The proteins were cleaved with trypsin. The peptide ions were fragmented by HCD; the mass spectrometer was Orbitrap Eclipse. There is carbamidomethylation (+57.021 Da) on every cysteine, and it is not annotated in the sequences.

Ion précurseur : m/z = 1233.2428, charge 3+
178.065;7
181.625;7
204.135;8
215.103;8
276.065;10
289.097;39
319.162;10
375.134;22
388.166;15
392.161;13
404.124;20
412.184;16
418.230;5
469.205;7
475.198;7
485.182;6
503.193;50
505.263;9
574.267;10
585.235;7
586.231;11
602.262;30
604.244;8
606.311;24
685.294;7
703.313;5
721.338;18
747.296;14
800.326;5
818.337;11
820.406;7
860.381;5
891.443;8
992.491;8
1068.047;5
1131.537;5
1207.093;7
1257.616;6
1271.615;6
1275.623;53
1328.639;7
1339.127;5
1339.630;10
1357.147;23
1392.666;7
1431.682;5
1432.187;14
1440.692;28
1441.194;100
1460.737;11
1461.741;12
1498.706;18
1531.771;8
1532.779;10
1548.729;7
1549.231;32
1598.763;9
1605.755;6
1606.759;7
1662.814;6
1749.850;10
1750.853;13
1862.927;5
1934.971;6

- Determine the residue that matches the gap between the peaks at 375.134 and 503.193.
  Measured gap 128.059 versus residue mass 128.059: a match to glutamine (Q).

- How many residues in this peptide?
  The peptide is 35 residues long.

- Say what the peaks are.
  204.135 (y2) | 319.162 (y3) | 418.230 (y4) | 505.263 (y5) | 606.311 (y6) | 721.338 (y7) | 820.406 (y8) | 891.443 (y9) | 992.491 (y10) | 1275.623 (y12) | 1460.737 (y14) | 1531.771 (y15) | 1662.814 (y16) | 1749.850 (y17) | 1862.927 (y18) | 1440.692 (y28²⁺) | 1548.729 (y30²⁺) | 215.103 (b2) | 375.134 (b3) | 503.193 (b4) | 602.262 (b5) | 703.313 (b6) | 818.337 (b7) | 1257.616 (y12-H2O) | 1431.682 (y28-H2O²⁺) | 1432.187 (y28-NH3²⁺) | 485.182 (b4-H2O) | 585.235 (b5-NH3) | 685.294 (b6-H2O) | 800.326 (b7-H2O) | 475.198 (a4) | 574.267 (a5) | 276.065 (int. DC) | 289.097 (int. CQ) | 388.166 (int. CQV) | 404.124 (int. DCQ) | 469.205 (int. PAGNE) | 1461.741 (y14 iso1) | 1532.779 (y15 iso1) | 1750.853 (y17 iso1)

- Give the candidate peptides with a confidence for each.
  - VDCQVTDPAGNEYDLSALSMAGKPWTAVDTSVDGK (confident, 99%)

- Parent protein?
  Cation-independent mannose-6-phosphate receptor (Igf2r, A0A8C2MX50), residues 1080 to 1114; number of other genes with the same peptide: 1.

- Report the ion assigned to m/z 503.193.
  You are looking at b4 at m/z 503.193, which corresponds to the first 4 residues (VDCQ), charge 1+.